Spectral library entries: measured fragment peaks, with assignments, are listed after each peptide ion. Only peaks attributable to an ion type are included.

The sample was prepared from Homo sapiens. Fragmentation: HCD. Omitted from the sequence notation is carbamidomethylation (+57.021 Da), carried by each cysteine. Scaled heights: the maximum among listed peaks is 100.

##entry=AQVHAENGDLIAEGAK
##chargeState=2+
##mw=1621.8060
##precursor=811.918
# m/z;Int.;label
110.072;43;immonium H
129.103;32;y1-H2O
130.087;11;y1-NH3
147.114;40;y1
200.104;47;b2
209.104;12;int. HA
237.135;13;int. VH
275.173;75;y3
282.146;10;b3-NH3
404.216;29;y4
408.236;13;a4
436.233;14;b4
475.257;55;y5
507.270;28;b5
636.310;15;b6
662.836;100;y13++
701.427;28;y7
712.362;14;y14++
712.868;16;y14++ iso1
803.408;10;p-NH3++
922.402;10;b9
1035.491;12;b10
1116.564;17;y11
1187.594;56;y12
1324.656;32;y13
//
Confidence: secure